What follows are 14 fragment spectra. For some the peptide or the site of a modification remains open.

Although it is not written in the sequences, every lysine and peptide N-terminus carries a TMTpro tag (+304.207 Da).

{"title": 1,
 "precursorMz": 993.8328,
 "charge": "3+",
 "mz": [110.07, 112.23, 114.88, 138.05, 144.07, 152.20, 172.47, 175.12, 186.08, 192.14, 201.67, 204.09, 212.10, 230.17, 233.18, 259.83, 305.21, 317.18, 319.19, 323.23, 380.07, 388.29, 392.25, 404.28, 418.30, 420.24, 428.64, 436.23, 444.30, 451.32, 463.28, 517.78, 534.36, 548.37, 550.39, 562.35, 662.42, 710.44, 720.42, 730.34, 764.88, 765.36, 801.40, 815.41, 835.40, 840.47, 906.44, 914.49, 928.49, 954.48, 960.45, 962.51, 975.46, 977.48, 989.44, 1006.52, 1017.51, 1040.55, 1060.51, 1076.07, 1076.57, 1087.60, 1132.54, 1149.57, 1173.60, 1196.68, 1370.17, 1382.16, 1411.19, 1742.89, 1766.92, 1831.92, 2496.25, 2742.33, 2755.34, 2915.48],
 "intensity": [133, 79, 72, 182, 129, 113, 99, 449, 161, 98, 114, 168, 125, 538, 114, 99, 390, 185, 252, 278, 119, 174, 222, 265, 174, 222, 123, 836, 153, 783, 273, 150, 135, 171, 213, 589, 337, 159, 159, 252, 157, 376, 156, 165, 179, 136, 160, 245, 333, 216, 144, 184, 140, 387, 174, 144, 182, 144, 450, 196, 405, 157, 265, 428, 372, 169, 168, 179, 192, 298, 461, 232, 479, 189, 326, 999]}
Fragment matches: 175.12: y1+, 212.10: int(GPG), 305.21: tag ion, 392.25: a1+, 420.24: b1+, 436.23: y3+, 517.78: b6++, 764.88: b12++, 765.36: b4+, 835.40: y7+, 906.44: y8+, 928.49: b15++, 960.45: y9-NH3+, 977.48: y9+, 1060.51: y10-CH4SO+, 1132.54: b7-NH3+, 1149.57: b7+, 1173.60: y11-CH4SO+, 1742.89: b14+, 1766.92: y18-CH4SO+, 2496.25: y24-CH4SO+
Plausible peptides:
#1 DSEELRDPAGPGTLIM(+15.99)AAGVQDFNR (confidence 99%)

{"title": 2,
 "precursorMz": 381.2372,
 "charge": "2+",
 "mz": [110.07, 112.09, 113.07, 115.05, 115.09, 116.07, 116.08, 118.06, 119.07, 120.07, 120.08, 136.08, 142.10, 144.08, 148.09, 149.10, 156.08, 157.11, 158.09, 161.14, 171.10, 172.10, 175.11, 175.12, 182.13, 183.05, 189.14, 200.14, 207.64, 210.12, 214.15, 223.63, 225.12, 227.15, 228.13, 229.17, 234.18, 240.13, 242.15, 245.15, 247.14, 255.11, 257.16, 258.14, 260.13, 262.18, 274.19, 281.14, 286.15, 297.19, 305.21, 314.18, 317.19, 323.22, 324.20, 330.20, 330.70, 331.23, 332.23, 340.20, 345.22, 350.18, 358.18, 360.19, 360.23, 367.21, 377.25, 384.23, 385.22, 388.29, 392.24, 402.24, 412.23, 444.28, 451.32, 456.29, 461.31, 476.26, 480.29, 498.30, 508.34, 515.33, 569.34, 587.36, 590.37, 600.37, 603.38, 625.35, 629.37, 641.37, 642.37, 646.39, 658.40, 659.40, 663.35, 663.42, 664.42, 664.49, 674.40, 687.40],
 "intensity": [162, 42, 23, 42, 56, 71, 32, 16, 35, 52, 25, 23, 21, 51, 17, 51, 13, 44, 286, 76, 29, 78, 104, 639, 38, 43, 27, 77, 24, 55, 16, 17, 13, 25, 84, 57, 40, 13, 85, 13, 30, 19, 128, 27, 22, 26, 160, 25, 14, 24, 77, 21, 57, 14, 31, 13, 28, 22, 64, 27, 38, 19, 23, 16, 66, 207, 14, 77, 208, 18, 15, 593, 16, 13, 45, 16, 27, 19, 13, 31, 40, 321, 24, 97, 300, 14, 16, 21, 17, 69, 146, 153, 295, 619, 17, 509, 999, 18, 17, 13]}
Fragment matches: no assignments
Plausible peptides: no reliable match

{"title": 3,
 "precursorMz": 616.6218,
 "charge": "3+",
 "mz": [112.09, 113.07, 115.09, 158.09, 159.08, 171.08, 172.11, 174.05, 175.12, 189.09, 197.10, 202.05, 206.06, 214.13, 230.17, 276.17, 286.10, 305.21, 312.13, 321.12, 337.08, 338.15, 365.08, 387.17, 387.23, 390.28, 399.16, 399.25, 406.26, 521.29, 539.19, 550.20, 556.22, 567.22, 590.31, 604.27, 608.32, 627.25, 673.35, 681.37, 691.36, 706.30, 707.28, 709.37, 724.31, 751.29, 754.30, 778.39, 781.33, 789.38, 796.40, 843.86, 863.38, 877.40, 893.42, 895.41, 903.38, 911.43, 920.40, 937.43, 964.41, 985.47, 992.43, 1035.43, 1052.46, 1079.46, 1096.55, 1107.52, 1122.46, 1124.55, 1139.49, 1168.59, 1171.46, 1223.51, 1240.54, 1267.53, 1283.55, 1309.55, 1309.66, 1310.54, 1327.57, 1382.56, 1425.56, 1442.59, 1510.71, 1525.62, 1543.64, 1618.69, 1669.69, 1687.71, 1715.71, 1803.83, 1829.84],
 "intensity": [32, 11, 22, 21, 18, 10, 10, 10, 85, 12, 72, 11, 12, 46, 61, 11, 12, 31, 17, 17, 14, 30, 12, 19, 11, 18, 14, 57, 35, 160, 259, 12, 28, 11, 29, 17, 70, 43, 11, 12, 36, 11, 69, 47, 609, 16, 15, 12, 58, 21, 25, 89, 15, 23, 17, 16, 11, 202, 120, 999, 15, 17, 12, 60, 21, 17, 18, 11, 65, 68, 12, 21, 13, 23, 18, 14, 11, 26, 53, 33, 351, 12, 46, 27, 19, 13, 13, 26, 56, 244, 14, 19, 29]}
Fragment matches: no assignments
Plausible peptides: unassigned

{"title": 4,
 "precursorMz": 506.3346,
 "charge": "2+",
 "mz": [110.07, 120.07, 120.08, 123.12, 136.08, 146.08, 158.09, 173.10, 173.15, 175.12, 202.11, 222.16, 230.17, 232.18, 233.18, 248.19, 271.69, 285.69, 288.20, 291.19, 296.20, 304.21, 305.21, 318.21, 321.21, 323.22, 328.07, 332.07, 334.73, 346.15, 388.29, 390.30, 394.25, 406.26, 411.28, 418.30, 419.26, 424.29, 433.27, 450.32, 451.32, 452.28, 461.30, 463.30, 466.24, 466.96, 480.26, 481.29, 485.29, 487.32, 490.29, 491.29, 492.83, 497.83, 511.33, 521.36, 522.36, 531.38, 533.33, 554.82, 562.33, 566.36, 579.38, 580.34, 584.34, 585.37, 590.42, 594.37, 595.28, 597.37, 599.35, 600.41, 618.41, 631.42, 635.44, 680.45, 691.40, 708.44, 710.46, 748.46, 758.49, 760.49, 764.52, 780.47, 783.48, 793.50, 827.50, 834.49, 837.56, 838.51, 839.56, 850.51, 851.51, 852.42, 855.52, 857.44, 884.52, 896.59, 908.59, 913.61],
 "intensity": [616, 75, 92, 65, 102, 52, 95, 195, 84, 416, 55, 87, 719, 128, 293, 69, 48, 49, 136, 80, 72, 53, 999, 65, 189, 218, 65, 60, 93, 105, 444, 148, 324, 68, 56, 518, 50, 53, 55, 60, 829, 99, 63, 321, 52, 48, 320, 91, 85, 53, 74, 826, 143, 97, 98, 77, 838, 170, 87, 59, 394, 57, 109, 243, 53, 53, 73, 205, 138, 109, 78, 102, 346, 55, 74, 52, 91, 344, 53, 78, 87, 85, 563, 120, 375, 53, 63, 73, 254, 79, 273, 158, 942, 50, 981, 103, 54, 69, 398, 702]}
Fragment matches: no assignments
Plausible peptides: not identified

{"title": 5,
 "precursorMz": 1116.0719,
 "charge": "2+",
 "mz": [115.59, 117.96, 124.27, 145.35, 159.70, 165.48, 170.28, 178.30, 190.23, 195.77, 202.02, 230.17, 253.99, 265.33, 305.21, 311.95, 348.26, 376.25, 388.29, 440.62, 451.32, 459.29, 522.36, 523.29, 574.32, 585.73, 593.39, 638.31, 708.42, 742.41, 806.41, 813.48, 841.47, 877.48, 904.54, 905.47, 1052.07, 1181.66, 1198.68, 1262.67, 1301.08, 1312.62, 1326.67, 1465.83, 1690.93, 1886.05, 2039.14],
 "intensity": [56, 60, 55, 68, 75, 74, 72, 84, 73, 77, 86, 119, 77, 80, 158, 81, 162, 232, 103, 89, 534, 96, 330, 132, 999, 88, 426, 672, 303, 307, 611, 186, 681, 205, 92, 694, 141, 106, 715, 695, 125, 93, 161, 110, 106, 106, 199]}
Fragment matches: no assignments
Plausible peptides: unknown

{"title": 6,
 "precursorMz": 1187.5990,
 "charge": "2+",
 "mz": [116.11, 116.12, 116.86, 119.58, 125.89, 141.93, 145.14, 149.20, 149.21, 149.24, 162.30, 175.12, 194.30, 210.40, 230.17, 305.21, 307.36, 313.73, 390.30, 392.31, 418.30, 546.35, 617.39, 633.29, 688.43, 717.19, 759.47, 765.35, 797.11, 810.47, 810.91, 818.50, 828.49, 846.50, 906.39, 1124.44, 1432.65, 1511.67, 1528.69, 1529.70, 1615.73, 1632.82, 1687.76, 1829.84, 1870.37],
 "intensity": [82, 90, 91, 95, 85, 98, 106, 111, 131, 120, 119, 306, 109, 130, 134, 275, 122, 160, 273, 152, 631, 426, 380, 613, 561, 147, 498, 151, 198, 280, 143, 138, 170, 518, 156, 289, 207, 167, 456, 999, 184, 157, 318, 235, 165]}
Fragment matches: 175.12: y1+, 305.21: tag ion, 390.30: a1+, 418.30: b1+, 546.35: b2+, 617.39: b3+, 633.29: y6+, 688.43: b4+, 759.47: b5+, 828.49: b6-H2O+, 846.50: b6+, 906.39: y9+, 1511.67: y16-NH3+, 1528.69: y16+, 1615.73: y17+
Plausible peptides:
#1 IQAAASPPANATAASDTNAGDR (confidence 90%)

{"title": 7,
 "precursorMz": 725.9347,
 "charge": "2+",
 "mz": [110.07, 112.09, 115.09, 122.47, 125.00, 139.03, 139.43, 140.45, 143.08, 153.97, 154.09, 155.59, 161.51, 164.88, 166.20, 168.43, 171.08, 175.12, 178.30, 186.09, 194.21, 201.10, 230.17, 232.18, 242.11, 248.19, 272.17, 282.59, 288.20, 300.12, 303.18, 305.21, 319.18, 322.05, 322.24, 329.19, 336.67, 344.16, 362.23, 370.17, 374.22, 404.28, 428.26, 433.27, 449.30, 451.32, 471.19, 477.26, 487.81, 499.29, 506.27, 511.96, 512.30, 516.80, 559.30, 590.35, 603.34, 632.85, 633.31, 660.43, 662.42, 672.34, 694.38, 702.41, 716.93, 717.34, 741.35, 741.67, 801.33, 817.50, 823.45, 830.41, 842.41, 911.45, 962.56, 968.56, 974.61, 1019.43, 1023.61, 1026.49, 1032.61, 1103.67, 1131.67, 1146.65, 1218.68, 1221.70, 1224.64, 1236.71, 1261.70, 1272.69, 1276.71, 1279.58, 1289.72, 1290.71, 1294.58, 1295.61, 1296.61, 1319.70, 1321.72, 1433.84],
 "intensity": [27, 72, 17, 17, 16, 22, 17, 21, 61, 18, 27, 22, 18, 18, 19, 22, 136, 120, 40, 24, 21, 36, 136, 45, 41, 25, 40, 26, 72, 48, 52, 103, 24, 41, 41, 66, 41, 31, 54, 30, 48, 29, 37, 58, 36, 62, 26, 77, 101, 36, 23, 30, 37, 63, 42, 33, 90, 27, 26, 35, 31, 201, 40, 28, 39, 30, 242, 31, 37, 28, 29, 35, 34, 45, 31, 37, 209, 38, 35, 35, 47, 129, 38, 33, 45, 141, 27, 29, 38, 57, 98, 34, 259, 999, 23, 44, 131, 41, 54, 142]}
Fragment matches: 112.09: Imm-R-NH3, 175.12: y1+, 272.17: y2+, 305.21: tag ion, 329.19: y3+, 362.23: b1+, 428.26: y4+, 477.26: b2+, 487.81: y6++, 512.30: b4++, 590.35: b6++, 716.93: precursor-H2O++, 974.61: y6+, 1023.61: b4+
Plausible peptides:
#1 GDKNVGPR (confidence 65%)
#2 something else (confidence 35%)

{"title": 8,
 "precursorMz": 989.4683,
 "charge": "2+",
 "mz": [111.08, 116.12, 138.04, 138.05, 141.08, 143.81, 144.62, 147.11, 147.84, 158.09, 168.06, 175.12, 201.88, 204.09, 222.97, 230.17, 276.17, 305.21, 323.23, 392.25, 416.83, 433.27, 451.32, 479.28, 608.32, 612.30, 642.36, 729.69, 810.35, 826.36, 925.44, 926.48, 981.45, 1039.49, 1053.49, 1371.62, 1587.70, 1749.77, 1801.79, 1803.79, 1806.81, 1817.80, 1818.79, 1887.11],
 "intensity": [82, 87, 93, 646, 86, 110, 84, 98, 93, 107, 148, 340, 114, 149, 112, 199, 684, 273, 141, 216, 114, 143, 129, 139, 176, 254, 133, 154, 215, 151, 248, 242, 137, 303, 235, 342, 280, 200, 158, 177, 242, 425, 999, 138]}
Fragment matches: 158.09: y1-NH3+, 175.12: y1+, 276.17: y2+, 305.21: tag ion, 392.25: b1+, 479.28: b2+, 608.32: b3+, 826.36: y7+, 925.44: b6+, 1039.49: b7+, 1053.49: y9+
Plausible peptides:
#1 SSESTENINSGYETR (confidence 90%)

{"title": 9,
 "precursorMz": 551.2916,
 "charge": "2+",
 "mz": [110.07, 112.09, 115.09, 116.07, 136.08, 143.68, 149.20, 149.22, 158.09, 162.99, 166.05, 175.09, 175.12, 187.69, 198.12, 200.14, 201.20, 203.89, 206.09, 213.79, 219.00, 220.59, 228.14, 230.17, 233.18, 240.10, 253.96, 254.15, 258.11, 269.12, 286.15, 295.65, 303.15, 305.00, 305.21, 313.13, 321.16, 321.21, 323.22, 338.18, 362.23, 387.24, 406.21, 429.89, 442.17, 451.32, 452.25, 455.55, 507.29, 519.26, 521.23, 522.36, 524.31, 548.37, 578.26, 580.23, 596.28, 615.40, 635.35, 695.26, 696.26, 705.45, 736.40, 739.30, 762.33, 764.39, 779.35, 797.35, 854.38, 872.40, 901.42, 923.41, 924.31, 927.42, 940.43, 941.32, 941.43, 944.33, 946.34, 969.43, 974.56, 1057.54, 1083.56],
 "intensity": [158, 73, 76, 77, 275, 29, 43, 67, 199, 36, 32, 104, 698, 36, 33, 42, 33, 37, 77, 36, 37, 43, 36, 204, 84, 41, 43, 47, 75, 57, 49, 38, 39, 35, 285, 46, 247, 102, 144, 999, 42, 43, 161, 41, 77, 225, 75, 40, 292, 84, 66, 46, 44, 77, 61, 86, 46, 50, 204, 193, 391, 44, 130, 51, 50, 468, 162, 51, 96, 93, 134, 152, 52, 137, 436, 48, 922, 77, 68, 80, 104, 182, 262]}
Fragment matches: no assignments
Plausible peptides: no peptide assigned

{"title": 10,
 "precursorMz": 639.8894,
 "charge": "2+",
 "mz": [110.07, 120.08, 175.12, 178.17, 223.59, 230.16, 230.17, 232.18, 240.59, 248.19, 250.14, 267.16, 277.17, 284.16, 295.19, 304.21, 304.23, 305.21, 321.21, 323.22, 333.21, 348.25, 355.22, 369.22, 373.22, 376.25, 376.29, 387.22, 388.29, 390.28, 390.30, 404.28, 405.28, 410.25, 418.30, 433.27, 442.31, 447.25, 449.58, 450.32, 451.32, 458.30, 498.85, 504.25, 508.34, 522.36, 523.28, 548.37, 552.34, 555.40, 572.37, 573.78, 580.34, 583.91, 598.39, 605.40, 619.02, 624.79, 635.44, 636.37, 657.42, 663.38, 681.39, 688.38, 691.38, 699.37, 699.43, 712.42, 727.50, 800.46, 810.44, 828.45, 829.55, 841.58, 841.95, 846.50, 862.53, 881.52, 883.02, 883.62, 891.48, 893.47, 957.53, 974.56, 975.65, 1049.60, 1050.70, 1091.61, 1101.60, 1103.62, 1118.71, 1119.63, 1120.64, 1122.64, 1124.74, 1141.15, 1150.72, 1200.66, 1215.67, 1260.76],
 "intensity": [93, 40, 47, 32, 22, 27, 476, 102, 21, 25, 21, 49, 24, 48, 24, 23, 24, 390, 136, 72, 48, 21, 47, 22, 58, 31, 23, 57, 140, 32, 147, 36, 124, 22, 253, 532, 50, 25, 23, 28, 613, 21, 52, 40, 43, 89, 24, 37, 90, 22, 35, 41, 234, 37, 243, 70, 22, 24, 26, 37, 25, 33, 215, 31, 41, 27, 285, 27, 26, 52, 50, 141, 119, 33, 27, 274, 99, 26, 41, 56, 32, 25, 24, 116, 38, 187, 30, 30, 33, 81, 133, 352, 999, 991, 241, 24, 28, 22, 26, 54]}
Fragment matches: no assignments
Plausible peptides: none found

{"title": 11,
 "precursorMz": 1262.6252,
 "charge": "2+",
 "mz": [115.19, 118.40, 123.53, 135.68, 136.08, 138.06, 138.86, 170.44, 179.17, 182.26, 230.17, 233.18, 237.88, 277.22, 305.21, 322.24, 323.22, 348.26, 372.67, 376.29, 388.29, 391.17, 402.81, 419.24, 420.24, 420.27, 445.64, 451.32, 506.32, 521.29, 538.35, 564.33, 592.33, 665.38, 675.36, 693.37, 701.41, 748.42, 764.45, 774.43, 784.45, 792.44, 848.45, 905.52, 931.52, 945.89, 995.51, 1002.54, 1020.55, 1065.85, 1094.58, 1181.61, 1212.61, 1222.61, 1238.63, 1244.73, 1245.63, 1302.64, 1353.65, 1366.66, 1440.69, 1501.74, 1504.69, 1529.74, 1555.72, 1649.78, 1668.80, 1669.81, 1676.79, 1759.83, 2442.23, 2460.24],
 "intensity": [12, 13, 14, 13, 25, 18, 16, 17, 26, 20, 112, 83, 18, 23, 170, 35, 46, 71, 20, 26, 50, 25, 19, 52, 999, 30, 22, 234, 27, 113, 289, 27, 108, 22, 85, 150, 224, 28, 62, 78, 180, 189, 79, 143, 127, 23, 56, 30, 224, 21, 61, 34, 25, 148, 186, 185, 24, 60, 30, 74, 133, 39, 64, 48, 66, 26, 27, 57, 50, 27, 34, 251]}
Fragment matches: no assignments
Plausible peptides: not identified

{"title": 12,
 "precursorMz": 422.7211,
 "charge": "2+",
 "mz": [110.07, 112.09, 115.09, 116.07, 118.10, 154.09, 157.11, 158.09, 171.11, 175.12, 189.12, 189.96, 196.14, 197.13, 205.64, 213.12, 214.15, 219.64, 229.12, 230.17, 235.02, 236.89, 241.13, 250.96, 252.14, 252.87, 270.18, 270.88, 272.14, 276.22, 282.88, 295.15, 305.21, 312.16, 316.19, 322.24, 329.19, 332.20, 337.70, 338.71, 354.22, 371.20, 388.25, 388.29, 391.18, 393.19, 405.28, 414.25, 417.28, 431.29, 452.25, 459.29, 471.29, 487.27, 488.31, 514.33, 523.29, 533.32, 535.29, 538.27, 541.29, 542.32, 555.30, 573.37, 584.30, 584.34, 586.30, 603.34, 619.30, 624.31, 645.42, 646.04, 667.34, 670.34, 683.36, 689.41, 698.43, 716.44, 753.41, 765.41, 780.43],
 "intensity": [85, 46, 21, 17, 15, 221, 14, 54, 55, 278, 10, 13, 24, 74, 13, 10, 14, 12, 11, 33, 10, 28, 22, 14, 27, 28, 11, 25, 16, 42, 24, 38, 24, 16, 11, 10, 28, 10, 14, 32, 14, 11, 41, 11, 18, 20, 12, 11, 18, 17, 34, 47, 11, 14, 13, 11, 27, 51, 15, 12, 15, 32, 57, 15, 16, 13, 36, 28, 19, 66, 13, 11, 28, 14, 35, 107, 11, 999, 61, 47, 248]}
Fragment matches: no assignments
Plausible peptides: unassigned

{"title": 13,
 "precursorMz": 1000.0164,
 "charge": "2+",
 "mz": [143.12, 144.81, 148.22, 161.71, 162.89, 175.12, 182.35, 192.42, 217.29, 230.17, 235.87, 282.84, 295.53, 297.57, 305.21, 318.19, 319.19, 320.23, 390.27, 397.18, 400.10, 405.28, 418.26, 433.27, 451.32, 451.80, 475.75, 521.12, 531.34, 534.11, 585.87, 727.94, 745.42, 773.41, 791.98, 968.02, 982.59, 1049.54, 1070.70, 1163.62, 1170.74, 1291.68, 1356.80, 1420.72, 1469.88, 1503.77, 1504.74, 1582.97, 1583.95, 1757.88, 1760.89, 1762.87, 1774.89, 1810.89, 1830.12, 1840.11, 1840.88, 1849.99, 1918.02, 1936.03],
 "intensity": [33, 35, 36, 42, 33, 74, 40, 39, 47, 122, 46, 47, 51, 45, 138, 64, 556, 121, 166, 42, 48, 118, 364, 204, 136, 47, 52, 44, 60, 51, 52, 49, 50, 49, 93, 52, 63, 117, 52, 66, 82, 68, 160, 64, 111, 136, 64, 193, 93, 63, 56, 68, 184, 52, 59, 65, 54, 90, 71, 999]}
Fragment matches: no assignments
Plausible peptides: not identified

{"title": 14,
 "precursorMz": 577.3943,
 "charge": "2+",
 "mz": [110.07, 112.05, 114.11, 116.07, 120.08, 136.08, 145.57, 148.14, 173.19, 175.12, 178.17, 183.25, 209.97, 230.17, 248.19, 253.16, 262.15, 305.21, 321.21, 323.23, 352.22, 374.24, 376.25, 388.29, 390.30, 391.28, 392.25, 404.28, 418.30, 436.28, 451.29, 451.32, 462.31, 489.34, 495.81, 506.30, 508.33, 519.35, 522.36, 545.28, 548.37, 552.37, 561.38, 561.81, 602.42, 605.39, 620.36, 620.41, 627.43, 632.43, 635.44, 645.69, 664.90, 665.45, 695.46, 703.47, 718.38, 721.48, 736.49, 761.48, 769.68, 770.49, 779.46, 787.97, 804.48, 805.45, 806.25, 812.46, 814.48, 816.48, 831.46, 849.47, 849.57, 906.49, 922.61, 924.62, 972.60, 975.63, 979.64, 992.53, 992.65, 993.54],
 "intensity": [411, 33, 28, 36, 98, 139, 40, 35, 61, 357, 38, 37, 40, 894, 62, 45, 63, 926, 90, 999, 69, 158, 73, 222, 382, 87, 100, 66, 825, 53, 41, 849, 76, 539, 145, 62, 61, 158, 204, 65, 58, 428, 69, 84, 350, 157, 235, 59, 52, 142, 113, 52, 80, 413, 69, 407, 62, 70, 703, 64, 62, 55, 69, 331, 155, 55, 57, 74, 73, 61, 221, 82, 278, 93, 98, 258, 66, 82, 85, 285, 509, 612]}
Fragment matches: no assignments
Plausible peptides: unknown

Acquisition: Taxonomy: Mus musculus. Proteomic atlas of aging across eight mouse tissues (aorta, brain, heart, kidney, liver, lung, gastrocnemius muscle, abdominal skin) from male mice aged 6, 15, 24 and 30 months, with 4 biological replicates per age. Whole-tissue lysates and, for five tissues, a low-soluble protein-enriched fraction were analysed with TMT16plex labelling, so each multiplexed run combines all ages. Digestion protease: trypsin. Note that the instrument was Orbitrap Fusion Lumos.